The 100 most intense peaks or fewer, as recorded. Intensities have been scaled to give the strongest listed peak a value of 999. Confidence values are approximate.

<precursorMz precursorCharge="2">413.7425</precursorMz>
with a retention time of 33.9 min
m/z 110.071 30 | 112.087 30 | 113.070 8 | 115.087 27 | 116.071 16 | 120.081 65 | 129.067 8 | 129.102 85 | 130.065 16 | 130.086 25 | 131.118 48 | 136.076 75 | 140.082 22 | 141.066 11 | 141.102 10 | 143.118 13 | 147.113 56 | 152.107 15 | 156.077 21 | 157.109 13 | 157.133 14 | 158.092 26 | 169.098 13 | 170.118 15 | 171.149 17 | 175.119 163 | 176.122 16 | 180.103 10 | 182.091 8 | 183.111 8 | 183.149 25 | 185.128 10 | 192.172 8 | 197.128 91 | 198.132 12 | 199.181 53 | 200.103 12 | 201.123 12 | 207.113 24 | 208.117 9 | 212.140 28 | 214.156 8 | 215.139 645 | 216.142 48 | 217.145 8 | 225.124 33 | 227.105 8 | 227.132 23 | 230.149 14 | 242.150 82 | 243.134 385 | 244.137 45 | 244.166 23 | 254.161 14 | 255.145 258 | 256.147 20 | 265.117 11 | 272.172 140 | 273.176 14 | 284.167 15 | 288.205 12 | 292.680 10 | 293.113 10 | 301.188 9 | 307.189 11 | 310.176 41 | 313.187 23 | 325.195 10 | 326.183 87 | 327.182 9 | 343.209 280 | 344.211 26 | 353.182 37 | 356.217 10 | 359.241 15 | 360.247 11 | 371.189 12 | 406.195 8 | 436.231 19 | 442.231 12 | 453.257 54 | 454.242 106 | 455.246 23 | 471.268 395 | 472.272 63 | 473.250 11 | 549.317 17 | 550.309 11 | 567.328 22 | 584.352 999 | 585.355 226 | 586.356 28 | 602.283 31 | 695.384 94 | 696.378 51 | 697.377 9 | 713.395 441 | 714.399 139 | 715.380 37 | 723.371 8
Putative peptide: LELQAPR
Conf.: confident, 99%
Modified residues: none | Molecular formula: C36H63N11O11 | Theoretical neutral mass: 825.4709 Da | Precursor error: -0.5 ppm | Matched intensity: 79% | Bond coverage: 6 of 6 | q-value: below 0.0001 | Measured neutral mass: 825.470 Da
Identified fragments:
y1: 175.119
y2: 272.172
y3: 343.209
y4: 471.268
y5: 584.352
y5++: 292.680
y6: 713.395
b2: 243.134
b3: 356.217
y1-H2O: 157.109
y1-NH3: 158.092
y2-H2O: 254.161
y2-NH3: 255.145
y3-NH3: 326.183
y4-H2O: 453.257
y4-NH3: 454.242
y5-NH3: 567.328
y5-NH3++: 284.167
y6-H2O: 695.384
b2-H2O: 225.124
a2: 215.139
AP-CO internal: 141.102
AP internal: 169.098
QA internal: 200.103
LQ-CO internal: 214.156
LQ internal: 242.150
LQA internal: 313.187
ELQA internal: 442.231
R-NH3 immonium: 112.087
y1 isotope: 176.122
a2 isotope: 216.142
a2 2nd isotope: 217.145
b2 isotope: 244.137
y2-NH3 isotope: 256.147
y2 isotope: 273.176
y3 isotope: 344.211
y4-NH3 isotope: 455.246
y4 isotope: 472.272
y5 isotope: 585.355
y5 2nd isotope: 586.356
y6 isotope: 714.399

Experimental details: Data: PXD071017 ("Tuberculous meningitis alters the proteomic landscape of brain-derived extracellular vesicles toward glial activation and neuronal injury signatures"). The sample is from Oryctolagus cuniculus. Sample conditions: material: brain-derived extracellular vesicles. Proteolysis was carried out with trypsin. Acquisition instrument: Orbitrap Exploris 240.